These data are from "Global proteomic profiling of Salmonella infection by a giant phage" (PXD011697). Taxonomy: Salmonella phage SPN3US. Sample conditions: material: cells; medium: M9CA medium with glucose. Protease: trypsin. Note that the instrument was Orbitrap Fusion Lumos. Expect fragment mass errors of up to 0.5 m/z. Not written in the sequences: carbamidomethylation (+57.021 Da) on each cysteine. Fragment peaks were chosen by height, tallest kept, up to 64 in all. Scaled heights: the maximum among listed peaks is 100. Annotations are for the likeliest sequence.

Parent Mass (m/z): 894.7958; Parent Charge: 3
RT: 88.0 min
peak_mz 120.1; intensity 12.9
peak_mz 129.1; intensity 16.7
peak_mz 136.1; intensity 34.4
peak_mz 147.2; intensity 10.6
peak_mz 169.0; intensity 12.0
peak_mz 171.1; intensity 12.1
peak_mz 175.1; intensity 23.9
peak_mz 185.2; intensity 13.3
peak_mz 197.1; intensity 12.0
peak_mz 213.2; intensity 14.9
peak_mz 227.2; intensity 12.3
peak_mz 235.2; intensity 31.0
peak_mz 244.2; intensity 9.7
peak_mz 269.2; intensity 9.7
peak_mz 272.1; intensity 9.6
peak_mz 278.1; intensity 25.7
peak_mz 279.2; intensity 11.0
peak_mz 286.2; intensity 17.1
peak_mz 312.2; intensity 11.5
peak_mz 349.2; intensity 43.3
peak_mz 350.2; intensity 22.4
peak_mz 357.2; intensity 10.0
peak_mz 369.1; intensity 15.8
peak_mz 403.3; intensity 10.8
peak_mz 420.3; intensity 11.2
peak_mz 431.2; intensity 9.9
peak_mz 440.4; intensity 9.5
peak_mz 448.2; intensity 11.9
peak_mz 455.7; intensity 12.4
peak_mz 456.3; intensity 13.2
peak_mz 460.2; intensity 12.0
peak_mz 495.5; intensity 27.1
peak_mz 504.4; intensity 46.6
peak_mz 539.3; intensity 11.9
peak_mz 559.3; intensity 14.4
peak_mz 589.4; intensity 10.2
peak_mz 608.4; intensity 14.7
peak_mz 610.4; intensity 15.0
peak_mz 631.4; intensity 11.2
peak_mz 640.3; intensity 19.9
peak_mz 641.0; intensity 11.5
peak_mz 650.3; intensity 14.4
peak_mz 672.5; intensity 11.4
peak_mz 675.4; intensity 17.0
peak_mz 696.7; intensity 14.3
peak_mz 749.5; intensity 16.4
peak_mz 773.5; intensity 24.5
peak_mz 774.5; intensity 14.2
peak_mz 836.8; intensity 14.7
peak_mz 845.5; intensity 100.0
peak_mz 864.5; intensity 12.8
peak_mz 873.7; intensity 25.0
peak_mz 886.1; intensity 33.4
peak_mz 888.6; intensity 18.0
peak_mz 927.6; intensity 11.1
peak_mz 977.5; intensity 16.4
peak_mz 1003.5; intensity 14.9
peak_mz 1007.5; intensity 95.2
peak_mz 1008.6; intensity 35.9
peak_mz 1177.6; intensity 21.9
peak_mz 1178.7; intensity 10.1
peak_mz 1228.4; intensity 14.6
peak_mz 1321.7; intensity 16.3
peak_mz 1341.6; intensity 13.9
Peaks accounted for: 1007.5 = y9, 504.4 = y9 2+, 1008.6 = y9 13C, 773.5 = y7, 175.1 = y1, 1177.6 = y11, 640.3 = b11 2+, 286.2 = b2, 1003.5 = b9, 559.3 = y5, 696.7 = b12 2+, 774.5 = y7 13C, 120.1 = imm. F, 460.2 = y4, 539.3 = b5, 672.5 = y6, 589.4 = y11 2+, 1178.7 = y11 13C, 431.2 = y12 3+, 269.2 = b2-NH3, 272.1 = y2-H2O, 440.4 = b4
First choice: ERPGVMFADM(+15.99)ELIGIPHTIVIGDR
Assignment confidence: tentative, 50%
Alternative assignments: ERPGVMFADM(+15.99)ELIGIPHTIVLGDR [tentative, 50%]
The sequence fits with Ile and with Leu.
Measured neutral mass: 2681.366 Da